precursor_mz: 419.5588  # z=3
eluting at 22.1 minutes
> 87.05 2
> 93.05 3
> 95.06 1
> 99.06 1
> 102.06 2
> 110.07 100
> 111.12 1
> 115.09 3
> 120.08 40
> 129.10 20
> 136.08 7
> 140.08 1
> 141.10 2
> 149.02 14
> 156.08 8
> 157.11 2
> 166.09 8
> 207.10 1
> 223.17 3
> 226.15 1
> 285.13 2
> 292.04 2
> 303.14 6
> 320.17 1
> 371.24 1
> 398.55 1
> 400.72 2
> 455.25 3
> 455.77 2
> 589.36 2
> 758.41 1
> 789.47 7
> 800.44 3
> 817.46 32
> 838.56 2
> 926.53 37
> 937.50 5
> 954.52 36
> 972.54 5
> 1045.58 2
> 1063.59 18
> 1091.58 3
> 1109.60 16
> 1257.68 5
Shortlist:
- RYLRVEHHF	0.99
Error: -2.3 ppm
Cleavages seen: 4 of 8
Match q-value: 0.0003
From protein: Acetyl-CoA carboxylase 2 (ACACB, O00763)
Residues: 1136-1144
Measured neutral mass: 1255.655 Da
Order not fixed by the main ion series: R1-Y2, L3-R4, V5-H7
Assignments:
> 87.05 2 = n/a
> 93.05 3 = n/a
> 95.06 1 = n/a
> 99.06 1 = n/a
> 102.06 2 = imm. E
> 110.07 100 = imm. H
> 111.12 1 = n/a
> 115.09 3 = n/a
> 120.08 40 = imm. F
> 129.10 20 = n/a
> 136.08 7 = imm. Y
> 140.08 1 = n/a
> 141.10 2 = n/a
> 149.02 14 = n/a
> 156.08 8 = n/a
> 157.11 2 = n/a
> 166.09 8 = y1
> 207.10 1 = n/a
> 223.17 3 = n/a
> 226.15 1 = n/a
> 285.13 2 = y2-18
> 292.04 2 = n/a
> 303.14 6 = y2
> 320.17 1 = b2
> 371.24 1 = n/a
> 398.55 1 = n/a
> 400.72 2 = b6-17^2
> 455.25 3 = n/a
> 455.77 2 = n/a
> 589.36 2 = b4
> 758.41 1 = n/a
> 789.47 7 = n/a
> 800.44 3 = b6-17
> 817.46 32 = n/a
> 838.56 2 = n/a
> 926.53 37 = a7
> 937.50 5 = y7
> 954.52 36 = b7
> 972.54 5 = n/a
> 1045.58 2 = n/a
> 1063.59 18 = a8
> 1091.58 3 = b8
> 1109.60 16 = n/a
> 1257.68 5 = n/a

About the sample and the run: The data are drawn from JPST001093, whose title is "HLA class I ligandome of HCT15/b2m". Species of origin: Homo sapiens. Keep in mind that nobody digested this sample with a protease before measuring it. The instrument in this experiment was Q Exactive.